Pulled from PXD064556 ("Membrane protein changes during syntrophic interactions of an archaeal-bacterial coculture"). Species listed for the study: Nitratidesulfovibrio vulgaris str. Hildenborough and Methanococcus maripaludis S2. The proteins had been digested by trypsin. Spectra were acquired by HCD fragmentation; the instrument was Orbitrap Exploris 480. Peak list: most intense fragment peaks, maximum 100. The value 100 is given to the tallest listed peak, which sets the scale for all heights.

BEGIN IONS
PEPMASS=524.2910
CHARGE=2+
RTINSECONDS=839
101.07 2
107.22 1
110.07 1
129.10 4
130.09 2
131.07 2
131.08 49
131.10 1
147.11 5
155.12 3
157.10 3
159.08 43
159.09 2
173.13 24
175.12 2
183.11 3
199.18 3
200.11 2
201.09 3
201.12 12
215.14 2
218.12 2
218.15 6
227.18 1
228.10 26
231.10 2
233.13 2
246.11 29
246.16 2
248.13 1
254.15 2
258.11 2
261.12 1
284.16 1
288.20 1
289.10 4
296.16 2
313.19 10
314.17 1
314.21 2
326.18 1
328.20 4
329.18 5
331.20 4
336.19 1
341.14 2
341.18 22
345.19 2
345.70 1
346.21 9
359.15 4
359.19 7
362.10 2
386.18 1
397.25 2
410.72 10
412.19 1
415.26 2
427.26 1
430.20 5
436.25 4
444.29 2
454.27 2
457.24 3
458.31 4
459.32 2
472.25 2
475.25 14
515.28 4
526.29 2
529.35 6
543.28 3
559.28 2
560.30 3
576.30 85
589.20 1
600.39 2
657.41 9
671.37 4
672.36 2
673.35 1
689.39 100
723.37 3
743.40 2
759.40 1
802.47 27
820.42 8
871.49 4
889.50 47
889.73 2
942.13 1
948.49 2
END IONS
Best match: SASLITEQAK 99%
Precursor mass error: +6.3 ppm
Share of listed intensity explained: 78%
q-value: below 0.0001
From protein: ATP synthase subunit b (atpF, Q72E00)
Residues: 114-123
Organism: Nitratidesulfovibrio vulgaris
Order not fixed by the main ion series: S1-A2
Ions assigned: imm Q 101.07, y1-H2O 129.10, y1-NH3 130.09, a2 131.08, y1 147.11, b2 159.08, LI-CO internal 199.18, QA internal 200.11, y2-NH3 201.12, IT internal 215.14, a3 218.12, y2 218.15, LI internal 227.18, b3-H2O 228.10, TE internal 231.10, b3 246.11, EQ internal 258.11, SLI internal 314.21, y3-H2O 328.20, y3-NH3 329.18, a4 331.20, y6-H2O++ 336.19, b4-H2O 341.18, y3 346.21, b4 359.19, SLIT internal 415.26, TEQA internal 430.20, y8-H2O++ 436.25, b5-H2O 454.27, y4-H2O 457.24, y4 475.25, precursor-H2O++ 515.28, y5-NH3 559.28, y5 576.30, y6-H2O 671.37, y6-NH3 672.36, y6 689.39, y7 802.47, y8-H2O 871.49, y8 889.50